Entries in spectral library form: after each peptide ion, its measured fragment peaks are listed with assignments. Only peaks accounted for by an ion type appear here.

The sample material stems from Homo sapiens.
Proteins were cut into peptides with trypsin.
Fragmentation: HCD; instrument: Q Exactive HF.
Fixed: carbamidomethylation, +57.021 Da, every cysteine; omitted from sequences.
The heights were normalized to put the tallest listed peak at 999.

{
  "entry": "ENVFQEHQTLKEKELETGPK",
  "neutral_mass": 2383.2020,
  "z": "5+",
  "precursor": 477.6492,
  "mz": [226.082, 244.165, 301.187, 402.235, 531.277, 546.635, 579.821, 589.646, 644.363, 681.356, 686.887, 773.402, 819.448, 901.498, 1030.540],
  "rel": [608, 486, 492, 999, 539, 518, 329, 466, 534, 825, 359, 597, 324, 308, 312],
  "ann": ["b2-H2O", "y2", "y3", "y4", "y5", "y14(3+)", "y10(2+)", "y15(3+)", "y6", "y17(3+)", "y12(2+)", "y7", "y14(2+)", "y8", "y9"]
}
Probability: 0.99

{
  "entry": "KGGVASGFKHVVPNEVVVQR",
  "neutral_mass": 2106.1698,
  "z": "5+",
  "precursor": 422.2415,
  "mz": [175.119, 184.108, 212.103, 286.150, 303.177, 341.145, 342.213, 402.246, 413.251, 460.257, 476.263, 485.268, 501.314, 503.274, 534.801, 575.826, 584.335, 689.883, 754.402, 1167.662],
  "rel": [340, 89, 343, 153, 310, 329, 57, 874, 66, 67, 109, 67, 999, 77, 199, 60, 619, 191, 157, 63],
  "ann": ["y1", "PN-CO internal", "PN internal", "y2-NH3", "y2", "PNE internal", "b4", "y3", "b5", "b14(3+)", "b10-H2O(2+)", "b10(2+)", "y4", "b15(3+)", "b11(2+)", "b12-NH3(2+)", "b12(2+)", "b14(2+)", "b15(2+)", "b12"]
}
Probability: 0.99

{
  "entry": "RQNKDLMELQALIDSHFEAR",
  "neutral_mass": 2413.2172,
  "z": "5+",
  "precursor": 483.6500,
  "mz": [175.119, 185.128, 201.123, 225.097, 229.117, 246.156, 261.090, 330.166, 373.682, 375.199, 378.211, 399.210, 431.196, 443.733, 487.738, 508.254, 522.267, 544.280, 564.796, 579.799, 635.314, 642.331, 659.330, 746.359, 755.417, 861.385, 974.471],
  "rel": [170, 176, 105, 132, 121, 419, 110, 267, 428, 220, 195, 123, 623, 150, 799, 401, 687, 334, 307, 394, 235, 259, 294, 455, 121, 999, 350],
  "ann": ["y1", "AL internal", "DL-CO internal", "SH internal", "DL internal", "y2", "ME internal", "y5(2+)", "y6(2+)", "y3", "b6(2+)", "b3", "y7(2+)", "b7(2+)", "y8(2+)", "b8(2+)", "y4", "y9(2+)", "b9(2+)", "y10(2+)", "y11-NH3(2+)", "b5", "y5", "y6", "b6", "y7", "y8"]
}
Probability: 0.99

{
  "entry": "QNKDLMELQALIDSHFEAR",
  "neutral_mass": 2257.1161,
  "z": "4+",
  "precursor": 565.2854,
  "mz": [157.133, 172.107, 175.119, 185.128, 200.102, 225.098, 242.149, 246.155, 313.186, 330.166, 373.681, 375.196, 431.195, 469.202, 487.736, 522.266, 544.279, 579.797, 582.290, 634.824, 635.316, 659.326, 713.329, 746.357, 841.382, 842.377, 859.400, 861.384, 974.467, 1087.553],
  "rel": [260, 121, 160, 203, 137, 108, 185, 362, 262, 160, 280, 134, 350, 179, 427, 401, 308, 380, 281, 228, 475, 243, 183, 559, 141, 267, 150, 999, 609, 218],
  "ann": ["AL-CO internal", "QA-CO internal", "y1", "AL internal", "QA internal", "b2-H2O", "LQ internal", "y2", "LQA internal", "y5(2+)", "y6(2+)", "y3", "y7(2+)", "b4-NH3", "y8(2+)", "y4", "y9(2+)", "y10(2+)", "b5-NH3", "y11-H2O(2+)", "y11-NH3(2+)", "y5", "b6-NH3", "y6", "b7-H2O", "b7-NH3", "b7", "y7", "y8", "y9"]
}
Probability: 0.99